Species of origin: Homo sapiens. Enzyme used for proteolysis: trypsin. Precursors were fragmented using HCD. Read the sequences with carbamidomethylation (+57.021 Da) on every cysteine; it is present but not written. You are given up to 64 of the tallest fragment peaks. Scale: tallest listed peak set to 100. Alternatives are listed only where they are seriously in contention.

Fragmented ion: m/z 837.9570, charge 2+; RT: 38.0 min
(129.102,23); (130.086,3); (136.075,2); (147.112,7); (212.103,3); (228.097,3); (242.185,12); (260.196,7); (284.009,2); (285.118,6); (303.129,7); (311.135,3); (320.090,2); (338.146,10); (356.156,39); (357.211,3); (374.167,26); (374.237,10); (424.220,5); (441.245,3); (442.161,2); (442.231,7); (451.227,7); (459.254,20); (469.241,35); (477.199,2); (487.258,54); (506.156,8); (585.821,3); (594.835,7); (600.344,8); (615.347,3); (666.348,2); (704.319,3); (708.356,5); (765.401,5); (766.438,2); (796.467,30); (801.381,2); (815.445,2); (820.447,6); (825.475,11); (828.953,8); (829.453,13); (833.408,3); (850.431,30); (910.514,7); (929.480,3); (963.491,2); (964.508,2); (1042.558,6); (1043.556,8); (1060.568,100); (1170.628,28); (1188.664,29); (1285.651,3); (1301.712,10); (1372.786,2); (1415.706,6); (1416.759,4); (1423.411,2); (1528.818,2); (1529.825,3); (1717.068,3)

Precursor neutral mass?
Neutral mass: 1673.899 Da; formula: (m/z − 1.00728) × 2.

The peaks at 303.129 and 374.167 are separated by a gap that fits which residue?
gap=71.038; residue=alanine (A); residue mass=71.037

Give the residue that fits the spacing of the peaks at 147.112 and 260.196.
Between the peaks lies a gap of 113.084, matching leucine or isoleucine (L/I), for which the residue mass is 113.084.

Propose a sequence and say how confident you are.
GSGTAIKPLPSYENLK (0.99)

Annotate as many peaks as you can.
129.102 y1-H2O, 130.086 y1-NH3, 136.075 imm. Y, 147.112 y1, 242.185 y2-H2O, 260.196 y2, 285.118 b4-H2O, 303.129 b4, 356.156 b5-H2O, 357.211 y3-NH3, 374.167 b5, 374.237 y3, 459.254 a6, 469.241 b6-H2O, 477.199 internal-PSYE, 487.258 b6, 585.821 y10-H2O^2, 594.835 y10^2, 615.347 b7, 666.348 y5, 708.356 b14^2, 825.475 b9, 828.953 precursor-H2O^2, 829.453 precursor-NH3^2, 833.408 y7-NH3, 850.431 y7, 1042.558 y9-H2O, 1043.556 y9-NH3, 1060.568 y9, 1188.664 y10, 1372.786 y12, 1415.706 b14, 1528.818 b15, 1529.825 b15 M+1
Apparently also in the isolation window: GM(ox)DADPYNPVLPTNR (2+, m/z 838.39): 320.090 b3, 506.156 b5, 600.344 y5, 796.467 y7, 910.514 y8, 1170.628 y10, 1285.651 y11